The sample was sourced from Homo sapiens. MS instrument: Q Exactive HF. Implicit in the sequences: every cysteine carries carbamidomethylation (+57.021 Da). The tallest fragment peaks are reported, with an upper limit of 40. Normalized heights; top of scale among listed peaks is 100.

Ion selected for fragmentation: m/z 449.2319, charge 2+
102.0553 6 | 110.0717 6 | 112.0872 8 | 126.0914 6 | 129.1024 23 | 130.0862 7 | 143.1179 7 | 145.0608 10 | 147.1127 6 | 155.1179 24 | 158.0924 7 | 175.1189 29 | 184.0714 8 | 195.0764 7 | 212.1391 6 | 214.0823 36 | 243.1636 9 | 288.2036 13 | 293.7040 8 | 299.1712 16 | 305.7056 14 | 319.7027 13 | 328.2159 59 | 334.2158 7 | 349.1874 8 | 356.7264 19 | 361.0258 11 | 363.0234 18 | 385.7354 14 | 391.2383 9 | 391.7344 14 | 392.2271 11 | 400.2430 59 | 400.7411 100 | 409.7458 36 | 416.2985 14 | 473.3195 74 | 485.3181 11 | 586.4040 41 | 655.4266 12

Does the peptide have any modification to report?
Yep: phosphorylation on S3.

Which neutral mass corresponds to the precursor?
The expression (m/z − 1.00728) × 2 evaluates to 896.449 Da.

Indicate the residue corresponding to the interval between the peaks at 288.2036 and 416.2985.
Gap: 128.0949 | Match: lysine (K) | Residue mass: 128.0950

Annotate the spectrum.
y1 at 175.1189, y2 at 288.2036, y3 at 416.2985, y4 at 473.3195, y5 at 586.4040, y5++ at 293.7040, b2 at 145.0608, y1-NH3 at 158.0924, y6-H3PO4 at 655.4266, y6-H3PO4++ at 328.2159, y7-H3PO4++ at 356.7264, b3-H3PO4 at 214.0823, parent-H3PO4++ at 400.2430, immonium R-NH3 at 112.0872

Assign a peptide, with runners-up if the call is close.
SGS[+79.9663]LGKIR - 99%

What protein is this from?
Kinesin light chain 4 (KLC4, Q9NSK0), residues 552 to 559.

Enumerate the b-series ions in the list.
b2.

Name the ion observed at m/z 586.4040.
For m/z 586.4040, the assignment is y5: the last 5 residues (LGKIR), charge 1+.

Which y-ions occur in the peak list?
y1, y2, y3, y4 and y5.